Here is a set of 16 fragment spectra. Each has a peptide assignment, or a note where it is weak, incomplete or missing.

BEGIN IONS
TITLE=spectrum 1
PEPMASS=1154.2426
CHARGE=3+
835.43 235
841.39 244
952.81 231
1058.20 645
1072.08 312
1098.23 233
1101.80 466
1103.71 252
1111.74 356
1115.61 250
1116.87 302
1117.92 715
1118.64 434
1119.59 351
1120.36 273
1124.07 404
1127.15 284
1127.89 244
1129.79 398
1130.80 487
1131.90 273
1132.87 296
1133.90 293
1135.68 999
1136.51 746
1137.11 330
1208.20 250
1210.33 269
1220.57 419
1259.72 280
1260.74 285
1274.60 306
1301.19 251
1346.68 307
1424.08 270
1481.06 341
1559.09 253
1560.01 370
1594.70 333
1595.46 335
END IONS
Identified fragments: -
Rank 1: no reliable match

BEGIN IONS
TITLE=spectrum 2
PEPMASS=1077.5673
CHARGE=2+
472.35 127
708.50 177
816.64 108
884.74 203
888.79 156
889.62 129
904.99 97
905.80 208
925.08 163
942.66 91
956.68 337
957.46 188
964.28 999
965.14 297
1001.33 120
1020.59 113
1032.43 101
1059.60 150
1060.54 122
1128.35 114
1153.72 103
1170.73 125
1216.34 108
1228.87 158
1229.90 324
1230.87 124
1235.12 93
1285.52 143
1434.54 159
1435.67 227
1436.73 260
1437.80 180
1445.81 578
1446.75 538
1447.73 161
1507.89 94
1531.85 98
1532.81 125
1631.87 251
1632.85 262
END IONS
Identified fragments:
y4 472.35
b6 708.50
y15^2 816.64
y18^2 964.28
y10 1020.59
y14 1445.81
y14 M+1 1446.75
y15 1631.87
y15 M+1 1632.85
Rank 1: LLPVVWPQEASEAGGFPLRS picked at isotope +1 (90%)
Formula: C100H153N25O28; Share of listed intensity explained: 39%; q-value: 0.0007; Source protein: Phytanoyl-CoA dioxygenase (CHLRE_07g320900v5, A0A2K3DJ17); Residues: 456-475

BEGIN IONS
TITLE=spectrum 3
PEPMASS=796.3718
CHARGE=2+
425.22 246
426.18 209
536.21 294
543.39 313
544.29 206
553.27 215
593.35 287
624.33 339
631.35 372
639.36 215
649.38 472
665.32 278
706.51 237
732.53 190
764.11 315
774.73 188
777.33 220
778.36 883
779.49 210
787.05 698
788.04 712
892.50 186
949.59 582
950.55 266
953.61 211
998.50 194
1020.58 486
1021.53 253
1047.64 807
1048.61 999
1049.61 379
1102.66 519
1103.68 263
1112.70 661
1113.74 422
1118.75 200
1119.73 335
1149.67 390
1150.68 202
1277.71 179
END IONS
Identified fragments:
y4 536.21
b8-18 553.27
y5 593.35
b9-18 624.33
y13^2 639.36
y6 706.51
prec-18^2 787.05
y8 892.50
y9 949.59
y9 M+1 950.55
b13 998.50
y10 1020.58
y10 M+1 1021.53
y11 1149.67
y11 M+1 1150.68
y13 1277.71
Rank 1: GGAGAGAEAGGELGELM(+15.99)K picked at isotope +1 (90%)
Formula: C64H107N19O26S; Share of listed intensity explained: 34%; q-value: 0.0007; Source protein: Uncharacterized protein (CHLRE_07g315400v5, A8I699); Residues: 207-224

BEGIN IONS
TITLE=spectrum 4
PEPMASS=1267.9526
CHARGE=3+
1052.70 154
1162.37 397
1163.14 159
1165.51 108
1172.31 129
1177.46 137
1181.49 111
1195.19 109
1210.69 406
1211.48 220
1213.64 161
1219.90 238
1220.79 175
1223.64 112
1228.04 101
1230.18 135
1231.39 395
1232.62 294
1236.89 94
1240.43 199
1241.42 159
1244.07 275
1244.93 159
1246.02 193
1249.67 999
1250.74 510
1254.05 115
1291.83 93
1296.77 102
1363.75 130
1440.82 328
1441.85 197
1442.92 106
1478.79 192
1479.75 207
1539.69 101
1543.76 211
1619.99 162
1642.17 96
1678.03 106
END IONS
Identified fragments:
y9 1052.70
y21^2 1162.37
y10 1165.51
b21-18^2 1172.31
b10 1177.46
b21^2 1181.49
y31^3 or y22-18^2 1210.69
y22^2 1219.90
b11 1363.75
y12 1440.82
y12 M+1 1441.85
b12 1478.79
b12 M+1 1479.75
y13 1539.69
Rank 1: DGIKNPFYELWDPTNPATTTVFQLEDVFLSNTK picked at isotope +1 (85%)
Formula: C175H258N40O55; Share of listed intensity explained: 34%; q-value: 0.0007; Source protein: Glyoxal or galactose oxidase (CHLRE_16g657200v5, A0A2K3CTA8); Residues: 173-205

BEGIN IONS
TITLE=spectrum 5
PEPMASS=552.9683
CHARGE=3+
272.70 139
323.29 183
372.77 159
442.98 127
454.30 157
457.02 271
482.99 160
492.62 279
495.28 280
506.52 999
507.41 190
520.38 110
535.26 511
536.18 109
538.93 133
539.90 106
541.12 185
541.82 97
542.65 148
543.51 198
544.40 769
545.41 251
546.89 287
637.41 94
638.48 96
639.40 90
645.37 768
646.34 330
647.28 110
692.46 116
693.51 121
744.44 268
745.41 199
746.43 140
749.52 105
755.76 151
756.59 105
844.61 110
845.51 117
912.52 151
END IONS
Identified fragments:
y4^2 272.70
y5^2 323.29
y6^2 372.77
y7^2 454.30
b8^2 457.02
y8^2 482.99
b9^2 506.52
y4 544.40
y4 M+1 545.41
prec-18^3 546.89
y5 645.37
y5 M+1 646.34
b6 692.46
y6 744.44
b7 749.52
b13^2 755.76
b8 912.52
Rank 1: FKGFVLGYVTPWNK picked at isotope +1 (99%)
Formula: C83H118N18O18; Share of listed intensity explained: 59%; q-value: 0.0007; Source protein: Chitinase domain-containing protein 1 (CHLRE_03g200650v5, A8IXP6); Residues: 79-92

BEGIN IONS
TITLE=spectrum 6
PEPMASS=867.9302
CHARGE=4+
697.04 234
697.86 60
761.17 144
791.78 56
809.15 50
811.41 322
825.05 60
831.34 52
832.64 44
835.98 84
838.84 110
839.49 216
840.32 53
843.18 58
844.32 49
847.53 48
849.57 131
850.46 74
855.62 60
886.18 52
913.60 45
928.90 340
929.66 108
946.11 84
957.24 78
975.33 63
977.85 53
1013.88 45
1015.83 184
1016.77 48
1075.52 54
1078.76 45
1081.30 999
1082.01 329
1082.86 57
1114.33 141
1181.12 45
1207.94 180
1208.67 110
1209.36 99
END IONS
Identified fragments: -
Rank 1: no confident match

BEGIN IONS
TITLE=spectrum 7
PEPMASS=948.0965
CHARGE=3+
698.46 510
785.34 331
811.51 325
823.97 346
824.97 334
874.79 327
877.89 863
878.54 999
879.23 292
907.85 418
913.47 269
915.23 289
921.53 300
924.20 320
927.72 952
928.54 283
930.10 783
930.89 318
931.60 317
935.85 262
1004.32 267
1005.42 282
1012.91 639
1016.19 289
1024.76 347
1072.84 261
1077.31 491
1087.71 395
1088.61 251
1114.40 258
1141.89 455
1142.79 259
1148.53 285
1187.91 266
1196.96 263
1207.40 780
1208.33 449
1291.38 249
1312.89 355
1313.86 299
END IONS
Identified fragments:
y14^2 877.89
b8-18 913.47
y15^2 927.72
b8 931.60
y17^2 1012.91
y18^2 1077.31
b10 1087.71
b10 M+1 1088.61
y19^2 1141.89
y20^2 1207.40
Rank 1: IDSIMEELGVPVQVFAC(+57.02)TM(+15.99)DDHYR picked at isotope +1 (85%)
Formula: C122H189N31O41S3; Share of listed intensity explained: 34%; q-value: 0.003; Source protein: Crossover junction endonuclease MUS81-like HHH domain-containing protein (CHLRE_09g388726v5, A0A2K3DDZ0); Residues: 155-178

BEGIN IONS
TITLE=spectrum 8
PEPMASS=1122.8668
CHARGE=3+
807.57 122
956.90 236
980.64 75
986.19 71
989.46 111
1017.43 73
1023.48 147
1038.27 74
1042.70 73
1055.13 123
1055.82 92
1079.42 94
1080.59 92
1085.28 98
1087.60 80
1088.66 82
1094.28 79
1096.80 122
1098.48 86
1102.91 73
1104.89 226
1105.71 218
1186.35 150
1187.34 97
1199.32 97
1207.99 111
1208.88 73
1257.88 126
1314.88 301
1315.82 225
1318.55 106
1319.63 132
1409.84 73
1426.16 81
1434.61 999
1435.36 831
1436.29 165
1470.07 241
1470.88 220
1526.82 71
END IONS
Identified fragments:
y14^2 807.57
y17^2 986.19
y9-18 1023.48
y18^2 1079.42
y20^2 1207.99
y24^2 1434.61
y25^2 1470.07
Rank 1: EAVQAPQEVQEWDIEPFVTQMGEALDHLR picked at isotope +1 (45%); else EAVQAPQEVQEWDIEPFVTQ(+0.98)MGEALDHLR (30%); else EAVQAPQEVQ(+0.98)EWDIEPFVTQMGEALDHLR (10%)
A deamidated peptide is hard to tell from a heavier isotope of the unmodified one.
Source protein: Ribosome-recycling factor, chloroplastic (CHLRE_12g545177v5, A0A2K3D720); Residues: 81-109

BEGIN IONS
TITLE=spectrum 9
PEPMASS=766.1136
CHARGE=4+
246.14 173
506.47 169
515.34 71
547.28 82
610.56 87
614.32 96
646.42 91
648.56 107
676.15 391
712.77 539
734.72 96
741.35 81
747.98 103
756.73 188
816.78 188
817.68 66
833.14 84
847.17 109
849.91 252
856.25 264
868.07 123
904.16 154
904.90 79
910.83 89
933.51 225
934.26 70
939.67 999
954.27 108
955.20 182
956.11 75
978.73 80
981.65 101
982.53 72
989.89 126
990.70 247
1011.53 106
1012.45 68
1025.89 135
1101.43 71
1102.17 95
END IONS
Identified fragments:
y2 246.14
y9^2 506.47
b4 515.34
y5 547.28
b5 614.32
y6 646.42
y12^2 676.15
y21^3 734.72
y23^3 816.78
y15^2 833.14
b16-18^2 847.17
b16^2 856.25
b17^2 904.90
y18^2 978.73
y9 1011.53
y9 M+1 1012.45
b19^2 1025.89
y21^2 1101.43
Rank 1: VDHYVFVSSAGAYKADPIEPMHVEGDAR picked at isotope +1 (90%)
Formula: C136H202N36O43S; Share of listed intensity explained: 37%; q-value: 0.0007; Source protein: NAD-dependent epimerase/dehydratase domain-containing protein (CHLRE_10g440050v5, A8IIK4); Residues: 132-159

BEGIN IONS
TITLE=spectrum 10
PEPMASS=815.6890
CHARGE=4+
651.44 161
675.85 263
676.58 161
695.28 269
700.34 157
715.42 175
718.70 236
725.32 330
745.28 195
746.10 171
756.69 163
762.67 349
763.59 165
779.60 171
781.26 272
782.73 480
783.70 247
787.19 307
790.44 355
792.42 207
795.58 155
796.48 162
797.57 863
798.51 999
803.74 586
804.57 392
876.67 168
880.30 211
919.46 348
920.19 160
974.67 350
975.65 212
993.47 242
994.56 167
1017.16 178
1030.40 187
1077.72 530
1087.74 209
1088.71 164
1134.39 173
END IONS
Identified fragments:
b7-17 700.34
y18^3 or b13^2 718.70
y6 745.28
b20^3 762.67
b14^2 782.73
b8 880.30
b24^3 919.46
y8 974.67
y8 M+1 975.65
b9 993.47
b9 M+1 994.56
y9 1087.74
y9 M+1 1088.71
Rank 1: DRGSVSDYILSEIKPLHNFLTQLQPFLK picked at isotope +1 (80%); else DRGSVSDYILSEIKPLHN(+0.98)FLTQLQPFLK (5%)
A deamidated peptide is hard to tell from a heavier isotope of the unmodified one.
Source protein: DNA endonuclease I-CreI (P05725); Residues: 69-96

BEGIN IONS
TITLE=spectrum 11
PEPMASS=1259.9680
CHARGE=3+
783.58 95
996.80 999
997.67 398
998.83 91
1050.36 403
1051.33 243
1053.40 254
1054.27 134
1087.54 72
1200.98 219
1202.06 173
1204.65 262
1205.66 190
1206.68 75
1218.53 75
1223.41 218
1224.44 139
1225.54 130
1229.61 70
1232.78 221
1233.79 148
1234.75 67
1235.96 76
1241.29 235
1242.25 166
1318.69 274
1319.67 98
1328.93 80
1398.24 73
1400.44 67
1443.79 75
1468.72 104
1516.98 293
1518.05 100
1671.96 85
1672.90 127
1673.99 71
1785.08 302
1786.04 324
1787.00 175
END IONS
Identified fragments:
y18^2 996.80
y19^2 1053.40
y24^2 1318.69
y28^2 1516.98
b16 1671.96
b17 1785.08
b17 M+1 1786.04
Rank 1: TAAFIQIPDALWSTGVIPGLTQYQPVMN(+0.98)VDSATDR picked at isotope +1 (20%); else TAAFIQIPDALWSTGVIPGLTQ(+0.98)YQPVMNVDSATDR picked at isotope +1 (10%); else TAAFIQIPDALWSTGVIPGLTQYQPVMNVDSATDR picked at isotope +2 (5%); else TAAFIQIPDALWSTGVIPGLTQYQ(+0.98)PVMNVDSATDR picked at isotope +1 (5%)
A deamidated peptide is hard to tell from a heavier isotope of the unmodified one.

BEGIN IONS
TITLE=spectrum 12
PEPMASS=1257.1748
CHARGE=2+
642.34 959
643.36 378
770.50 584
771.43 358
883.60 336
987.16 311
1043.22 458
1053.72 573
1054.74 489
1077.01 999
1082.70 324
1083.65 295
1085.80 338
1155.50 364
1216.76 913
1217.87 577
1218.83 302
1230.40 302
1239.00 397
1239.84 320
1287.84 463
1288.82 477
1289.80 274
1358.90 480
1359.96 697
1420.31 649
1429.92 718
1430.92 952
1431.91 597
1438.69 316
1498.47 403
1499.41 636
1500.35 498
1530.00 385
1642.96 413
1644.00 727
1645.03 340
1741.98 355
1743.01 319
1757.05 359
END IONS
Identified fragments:
y5 642.34
y5 M+1 643.36
y6 770.50
y6 M+1 771.43
y7 883.60
y9 1053.72
y9 M+1 1054.74
b11 1082.70
y10 1216.76
y10 M+1 1217.87
y11 1287.84
y12 1358.90
y13 1429.92
y15 1642.96
b18 1741.98
b18 M+1 1743.01
Rank 1: NVEAAEAALNVAAAYGIIKPEQLR picked at isotope +2 (80%); else NVEAAEAALN(+0.98)VAAAYGIIKPEQLR picked at isotope +1 (10%)
A deamidated peptide is hard to tell from a heavier isotope of the unmodified one.
Source protein: NAD(P)-binding domain-containing protein (CHLRE_06g269050v5, A0A2K3DN68); Residues: 127-150

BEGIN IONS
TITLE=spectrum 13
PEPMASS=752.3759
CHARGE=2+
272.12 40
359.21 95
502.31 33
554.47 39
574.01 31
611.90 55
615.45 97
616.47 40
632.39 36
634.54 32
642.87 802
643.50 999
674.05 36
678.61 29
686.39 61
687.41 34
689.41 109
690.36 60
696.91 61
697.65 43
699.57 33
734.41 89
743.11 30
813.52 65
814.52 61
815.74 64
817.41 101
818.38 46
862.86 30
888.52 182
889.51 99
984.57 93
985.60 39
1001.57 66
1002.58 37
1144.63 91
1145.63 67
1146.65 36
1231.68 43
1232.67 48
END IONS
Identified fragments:
y2 272.12
y3 359.21
b4 502.31
b5 615.45
b5 M+1 616.47
y5 632.39
y11^2 642.87
y12^2 678.61
b6 686.39
b6 M+1 687.41
y6 689.41
y6 M+1 690.36
prec-18^2 743.11
b7 814.52
y7 817.41
y7 M+1 818.38
y8 888.52
y8 M+1 889.51
y9-17 984.57
y9-17 M+1 985.60
y9 1001.57
y9 M+1 1002.58
b10 1144.63
b10 M+1 1145.63
b11 1231.68
Rank 1: FAPWLAQGC(+57.02)ISPR picked at isotope +1 (99%)
Formula: C69H103N19O17S; Share of listed intensity explained: 59%; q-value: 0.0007; Source protein: Cryptochrome DASH (CHLRE_02g078939v5, A0A2K3E0E6); Residues: 341-353

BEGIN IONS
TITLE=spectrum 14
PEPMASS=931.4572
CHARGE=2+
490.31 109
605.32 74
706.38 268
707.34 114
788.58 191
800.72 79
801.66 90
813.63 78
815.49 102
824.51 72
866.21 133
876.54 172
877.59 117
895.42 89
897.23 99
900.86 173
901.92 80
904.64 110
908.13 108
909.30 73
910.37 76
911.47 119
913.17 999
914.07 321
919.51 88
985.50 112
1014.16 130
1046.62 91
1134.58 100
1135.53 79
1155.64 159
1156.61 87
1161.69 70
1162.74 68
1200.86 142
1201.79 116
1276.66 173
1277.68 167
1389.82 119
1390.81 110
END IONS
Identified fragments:
y4 490.31
y5 605.32
y6 706.38
y6 M+1 707.34
y14^2 788.58
b7 815.49
y8 876.54
y8 M+1 877.59
b8-18 910.37
b9 985.50
y10 1046.62
b11 1155.64
b11 M+1 1156.61
y11 1161.69
y12 1276.66
y12 M+1 1277.68
y13 1389.82
y13 M+1 1390.81
Rank 1: DVAWLDDIGGITDAMIR picked at isotope +1 (99%)
Formula: C81H129N21O27S; Share of listed intensity explained: 41%; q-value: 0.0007; Source protein: Glycosyl transferase CAP10 domain-containing protein (CHLRE_11g467666v5, A0A2K3D7M0); Residues: 46-62

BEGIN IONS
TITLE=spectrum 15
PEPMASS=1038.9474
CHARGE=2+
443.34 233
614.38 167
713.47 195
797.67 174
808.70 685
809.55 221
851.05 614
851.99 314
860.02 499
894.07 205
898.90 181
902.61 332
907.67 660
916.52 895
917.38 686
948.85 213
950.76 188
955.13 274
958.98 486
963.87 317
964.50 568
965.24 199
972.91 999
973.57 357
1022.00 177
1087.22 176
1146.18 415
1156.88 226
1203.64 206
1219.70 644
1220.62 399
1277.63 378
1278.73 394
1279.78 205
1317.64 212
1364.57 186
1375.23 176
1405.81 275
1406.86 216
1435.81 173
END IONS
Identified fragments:
b5 614.38
b6 713.47
b16^2 860.02
b17^2 916.52
y18^2 958.98
b18^2 972.91
b12 1317.64
y13 1364.57
Rank 1: C(+57.02)KPIDVGSDDDDSENALLN (99%)
Formula: C83H133N23O37S; Precursor mass error: -7.3 ppm; Share of listed intensity explained: 26%; Source protein: Sulfatase N-terminal domain-containing protein (CHLRE_04g226050v5, A0A2K3DUM3); Residues: 422-440

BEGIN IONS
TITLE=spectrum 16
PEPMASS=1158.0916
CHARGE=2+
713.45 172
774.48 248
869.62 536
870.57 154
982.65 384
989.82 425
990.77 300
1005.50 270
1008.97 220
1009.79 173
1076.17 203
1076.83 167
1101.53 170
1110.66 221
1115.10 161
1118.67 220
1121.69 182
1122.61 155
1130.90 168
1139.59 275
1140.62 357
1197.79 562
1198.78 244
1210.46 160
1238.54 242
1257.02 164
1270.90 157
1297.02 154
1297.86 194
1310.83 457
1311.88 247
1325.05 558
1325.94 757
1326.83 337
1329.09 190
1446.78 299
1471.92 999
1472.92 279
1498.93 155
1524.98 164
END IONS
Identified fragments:
y6 713.45
b7-17 774.48
y8 869.62
y8 M+1 870.57
y9 982.65
b9 1005.50
b10-17 1101.53
y10 1110.66
b10 1118.67
y11 1197.79
y11 M+1 1198.78
y12 1310.83
y12 M+1 1311.88
b13 1446.78
y14 1524.98
Rank 1: AEFNDLTDVLSQLGVQNQVPK (90%)
Formula: C101H163N27O35; Precursor mass error: -5.1 ppm; Share of listed intensity explained: 38%; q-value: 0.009; Source protein: Peptidase M11 gametolysin domain-containing protein (CHLRE_03g144564v5, A8J363); Residues: 196-216

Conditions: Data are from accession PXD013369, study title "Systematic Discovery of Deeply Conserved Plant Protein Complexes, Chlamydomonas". The analysed material came from Chlamydomonas reinhardtii. For digestion, trypsin was used. Fragments were measured at unit resolution, so match them within 0.5 m/z.